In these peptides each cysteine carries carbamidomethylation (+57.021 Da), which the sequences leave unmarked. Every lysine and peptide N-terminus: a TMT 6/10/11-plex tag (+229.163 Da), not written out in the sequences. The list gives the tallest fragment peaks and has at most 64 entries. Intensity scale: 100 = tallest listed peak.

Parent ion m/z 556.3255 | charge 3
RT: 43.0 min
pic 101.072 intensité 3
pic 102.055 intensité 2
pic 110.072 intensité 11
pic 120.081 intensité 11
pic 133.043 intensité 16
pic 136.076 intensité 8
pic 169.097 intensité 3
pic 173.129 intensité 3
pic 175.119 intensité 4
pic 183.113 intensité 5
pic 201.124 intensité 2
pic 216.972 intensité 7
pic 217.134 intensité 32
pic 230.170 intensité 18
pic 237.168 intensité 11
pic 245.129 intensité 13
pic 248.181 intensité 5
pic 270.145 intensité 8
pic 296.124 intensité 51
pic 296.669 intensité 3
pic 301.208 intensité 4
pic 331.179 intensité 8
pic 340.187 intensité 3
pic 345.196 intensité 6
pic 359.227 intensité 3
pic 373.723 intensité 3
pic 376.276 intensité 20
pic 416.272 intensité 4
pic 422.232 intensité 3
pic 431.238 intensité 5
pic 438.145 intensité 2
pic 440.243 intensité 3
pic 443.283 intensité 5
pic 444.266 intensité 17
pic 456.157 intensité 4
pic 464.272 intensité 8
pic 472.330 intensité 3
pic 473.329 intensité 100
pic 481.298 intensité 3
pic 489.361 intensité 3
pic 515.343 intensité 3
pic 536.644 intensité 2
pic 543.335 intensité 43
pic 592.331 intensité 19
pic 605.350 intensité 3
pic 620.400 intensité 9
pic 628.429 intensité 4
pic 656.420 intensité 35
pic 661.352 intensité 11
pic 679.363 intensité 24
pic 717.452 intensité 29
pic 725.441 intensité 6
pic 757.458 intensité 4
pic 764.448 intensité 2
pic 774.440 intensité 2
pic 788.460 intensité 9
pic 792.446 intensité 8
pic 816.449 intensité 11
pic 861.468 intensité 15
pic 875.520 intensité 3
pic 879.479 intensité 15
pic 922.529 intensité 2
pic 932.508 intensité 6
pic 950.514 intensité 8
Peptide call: AYQSLSAPFPK
Match confidence: 0.99
PTMs: only the fixed ones; Precursor error: +3.0 ppm; Share of listed intensity explained: 57%; Bond coverage: 10 of 10; Protein: Neurosecretory protein VGF (Vgf, P20156); Species: Rattus norvegicus; Observed mass: 1665.955 Da; Residues whose order the peaks leave open: none
Ion assignments:
376.276 y1
473.329 y2
237.168 y2^2
620.400 y3
717.452 y4
359.227 y4^2
875.520 y6
301.208 b1
464.272 b2
592.331 b3
679.363 b4
792.446 b5
879.479 b6
950.514 b7
661.352 b4-18
774.440 b5-18
861.468 b6-18
932.508 b7-18
764.448 a5
169.097 AP internal
173.129 SL-28 internal
183.113 SL-18 internal
201.124 SL internal
217.134 PF-28 internal
245.129 PF internal
101.072 Imm-Q
120.081 Imm-F
136.076 Imm-Y
230.170 tag ion

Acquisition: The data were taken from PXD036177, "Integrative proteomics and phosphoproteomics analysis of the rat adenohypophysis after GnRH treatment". The sample comes from Rattus norvegicus. The sample: material: adenohypophysis; multiplexed conditions: negative control and GnRH (gonadorelin) treated. The sample was digested using trypsin. Acquisition: HCD on Q Exactive HF.